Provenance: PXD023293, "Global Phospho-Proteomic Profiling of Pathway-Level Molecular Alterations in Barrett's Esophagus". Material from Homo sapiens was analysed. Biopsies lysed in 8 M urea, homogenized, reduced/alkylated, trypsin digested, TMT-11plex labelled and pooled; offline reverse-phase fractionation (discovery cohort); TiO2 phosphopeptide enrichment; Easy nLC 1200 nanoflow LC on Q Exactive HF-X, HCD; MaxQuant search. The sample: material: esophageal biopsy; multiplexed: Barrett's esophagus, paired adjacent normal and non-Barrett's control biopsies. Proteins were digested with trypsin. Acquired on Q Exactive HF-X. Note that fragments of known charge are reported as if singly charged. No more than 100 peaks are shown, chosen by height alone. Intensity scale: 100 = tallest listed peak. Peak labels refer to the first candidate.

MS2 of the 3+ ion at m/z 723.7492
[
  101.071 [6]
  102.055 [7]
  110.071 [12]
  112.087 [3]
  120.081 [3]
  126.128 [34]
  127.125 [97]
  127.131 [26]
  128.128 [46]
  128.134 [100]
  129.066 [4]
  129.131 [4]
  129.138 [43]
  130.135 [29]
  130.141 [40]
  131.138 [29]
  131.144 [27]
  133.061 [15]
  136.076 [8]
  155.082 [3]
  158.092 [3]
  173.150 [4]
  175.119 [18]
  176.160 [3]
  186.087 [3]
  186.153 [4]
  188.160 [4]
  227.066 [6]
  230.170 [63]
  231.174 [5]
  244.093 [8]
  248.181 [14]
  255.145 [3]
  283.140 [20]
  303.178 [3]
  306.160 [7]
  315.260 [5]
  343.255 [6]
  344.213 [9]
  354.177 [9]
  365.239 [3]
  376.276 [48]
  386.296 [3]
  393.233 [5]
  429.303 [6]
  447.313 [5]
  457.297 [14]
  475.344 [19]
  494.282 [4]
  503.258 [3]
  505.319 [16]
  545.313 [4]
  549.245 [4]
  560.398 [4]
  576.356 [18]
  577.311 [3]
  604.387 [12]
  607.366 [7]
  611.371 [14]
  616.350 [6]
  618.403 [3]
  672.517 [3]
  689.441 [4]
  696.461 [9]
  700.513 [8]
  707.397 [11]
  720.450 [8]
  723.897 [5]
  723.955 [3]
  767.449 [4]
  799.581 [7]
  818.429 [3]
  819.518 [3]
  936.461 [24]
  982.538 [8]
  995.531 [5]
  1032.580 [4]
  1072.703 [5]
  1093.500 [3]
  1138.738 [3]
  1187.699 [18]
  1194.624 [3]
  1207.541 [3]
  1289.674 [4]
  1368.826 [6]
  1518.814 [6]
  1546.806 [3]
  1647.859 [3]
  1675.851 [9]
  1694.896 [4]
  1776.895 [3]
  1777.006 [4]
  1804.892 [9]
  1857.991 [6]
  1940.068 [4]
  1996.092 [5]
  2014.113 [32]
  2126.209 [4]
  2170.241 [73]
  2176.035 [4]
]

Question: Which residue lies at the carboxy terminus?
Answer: It is lysine (K).

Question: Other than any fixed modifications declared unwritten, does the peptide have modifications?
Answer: Yes: a TMT 6/10/11-plex tag on the N-terminus and a TMT 6/10/11-plex tag on K14.

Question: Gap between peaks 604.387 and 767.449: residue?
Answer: Observed 163.062, residue mass 163.063, matched to tyrosine (Y).

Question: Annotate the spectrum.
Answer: 102.055: imm E; 112.087: imm R-NH3; 126.128: tag reporter; 127.125: tag reporter; 127.131: tag reporter; 128.128: tag reporter; 128.134: tag reporter; 129.131: tag reporter; 129.138: tag reporter; 130.135: tag reporter; 130.141: tag reporter; 131.138: tag reporter; 131.144: tag reporter; 136.076: imm Y; 230.170: intact tag; 231.174: intact tag isotope; 365.239: a1; 376.276: y1; 393.233: b1; 475.344: y2; 494.282: b2; 604.387: y3; 607.366: b3; 720.450: b4; 767.449: y4; 819.518: b5; 982.538: y6; 1187.699: b8; 1194.624: y8; 1694.896: b12; 1777.006: y13

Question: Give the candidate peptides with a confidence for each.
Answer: [TMT6plex]-YTLIVRPDNTYEVK[TMT6plex] (very strong)

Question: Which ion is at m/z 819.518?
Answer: m/z 819.518 represents b5, namely the first 5 residues (YTLIV), charge 1+.